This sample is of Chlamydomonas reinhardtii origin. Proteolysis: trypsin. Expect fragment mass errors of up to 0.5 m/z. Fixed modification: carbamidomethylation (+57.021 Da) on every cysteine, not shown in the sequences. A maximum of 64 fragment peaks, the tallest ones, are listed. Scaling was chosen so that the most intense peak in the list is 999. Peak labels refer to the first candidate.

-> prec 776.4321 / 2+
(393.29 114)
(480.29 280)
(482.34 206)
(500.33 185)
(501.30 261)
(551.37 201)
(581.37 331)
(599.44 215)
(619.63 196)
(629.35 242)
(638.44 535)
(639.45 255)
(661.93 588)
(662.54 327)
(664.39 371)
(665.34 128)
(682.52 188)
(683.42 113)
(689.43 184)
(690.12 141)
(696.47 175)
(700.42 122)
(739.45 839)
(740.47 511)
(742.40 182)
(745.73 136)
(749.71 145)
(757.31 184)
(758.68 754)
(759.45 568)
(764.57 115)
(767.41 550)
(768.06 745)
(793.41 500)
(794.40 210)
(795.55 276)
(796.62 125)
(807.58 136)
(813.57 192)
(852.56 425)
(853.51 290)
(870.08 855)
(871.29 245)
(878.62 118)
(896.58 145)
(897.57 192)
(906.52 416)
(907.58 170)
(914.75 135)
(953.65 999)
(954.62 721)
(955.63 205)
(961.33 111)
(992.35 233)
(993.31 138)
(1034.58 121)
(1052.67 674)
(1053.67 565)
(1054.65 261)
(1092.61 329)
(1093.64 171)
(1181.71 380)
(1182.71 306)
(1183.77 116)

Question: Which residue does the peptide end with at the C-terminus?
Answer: Lysine (K)

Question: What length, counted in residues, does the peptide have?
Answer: Number of residues: 15.

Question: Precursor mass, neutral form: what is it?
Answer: The value is 1550.850 Da, the product of (m/z − 1.00728) and 2.

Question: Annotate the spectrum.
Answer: y3 = 393.29 | y4 = 480.29 | y5 = 551.37 | y6 = 638.44 | y7 = 739.45 | y8 = 852.56 | y9 = 953.65 | y10 = 1052.67 | y11 = 1181.71 | b5 = 500.33 | b6 = 599.44 | b7 = 700.42 | b8 = 813.57 | b5-H2O = 482.34 | b6-H2O = 581.37 | b7-H2O = 682.52 | b8-H2O = 795.55 | b9-H2O = 896.58 | p-H2O^2 = 767.41 | y6 13C = 639.45 | y7 13C = 740.47 | b8-H2O 13C = 796.62 | y8 13C = 853.51 | y9 13C = 954.62 | y10 13C = 1053.67 | y11 13C = 1182.71

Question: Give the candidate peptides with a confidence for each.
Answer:
#1 VGTLEVTLTSASFVK (confident)